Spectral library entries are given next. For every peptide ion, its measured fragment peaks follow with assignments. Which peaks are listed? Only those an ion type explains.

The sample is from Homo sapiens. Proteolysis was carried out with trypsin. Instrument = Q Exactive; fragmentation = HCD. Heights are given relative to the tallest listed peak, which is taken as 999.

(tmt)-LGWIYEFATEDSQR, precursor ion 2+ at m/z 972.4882
120.081 140 immonium F
136.076 66 immonium Y
158.092 64 y1-NH3
175.119 377 y1
230.170 999 tag ion
244.108 67 int(GW)
286.151 78 y2-NH3
315.259 280 a1
343.254 280 b1
390.209 783 y3
400.276 389 b2
505.236 156 y4
558.360 398 a3
586.355 546 b3
671.445 117 a4
699.439 347 b4
806.363 75 y7
862.502 184 b5
953.430 196 y8
963.548 66 a6
991.546 347 b6
1082.474 95 y9
1138.613 103 b7
1209.653 93 b8
1245.535 283 y10
1358.620 144 y11
1544.699 82 y12
1601.720 255 y13
Confidence in the match: 99%

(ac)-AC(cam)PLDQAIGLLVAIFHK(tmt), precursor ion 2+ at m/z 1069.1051
133.043 384 immonium C(cam)
183.149 376 int(PL-CO)
211.144 180 int(PL)
230.170 259 tag ion
244.092 69 int(DQ)
274.085 478 b2
284.197 163 int(IGL)
315.129 115 int(DQA)
326.171 999 int(PLD)
355.233 76 int(AIGL)
371.138 178 b3
371.174 140 int(C(cam)PL)
376.275 746 y1
454.229 790 int(PLDQ)
456.226 70 a4
484.222 74 b4
486.201 294 int(C(cam)PLD)
513.334 875 y2
525.266 375 int(PLDQA)
599.249 86 b5
638.350 90 int(PLDQAI)
660.403 975 y3
773.486 418 y4
780.335 70 b7-H2O
798.344 473 b7
844.523 652 y5
943.591 394 y6
1056.675 350 y7
1169.758 104 y8
1226.779 627 y9
1339.867 224 y10
1410.899 193 y11
Confidence in the match: 99%

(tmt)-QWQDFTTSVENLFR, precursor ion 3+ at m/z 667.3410
120.081 657 immonium F
159.092 109 immonium W
175.119 335 y1
230.171 263 tag ion
244.093 70 int(QD)
249.124 53 int(FT)
305.161 101 y2-NH3
330.235 94 a1
358.230 603 b1
364.151 52 int(DFT)
435.273 57 y3
516.314 92 a2
544.310 388 b2
549.315 339 y4
672.368 286 b3
678.359 399 y5
777.427 193 y6
787.395 999 b4
846.454 60 y7-H2O
864.459 366 y7
934.464 195 b5
965.508 302 y8
Confidence in the match: 99%

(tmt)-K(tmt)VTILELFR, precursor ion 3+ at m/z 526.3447
120.081 387 immonium F
158.093 151 y1-NH3
175.119 514 y1
230.170 413 tag ion
294.218 238 b1++
305.161 187 y2-NH3
343.752 168 b2++
394.276 556 b3++
435.272 293 y3
450.818 516 b4++
507.361 546 b5++
571.881 999 b6++
628.423 146 b7++
677.399 197 y5
790.481 133 y6
891.530 199 y7
990.599 176 y8
Confidence in the match: 99%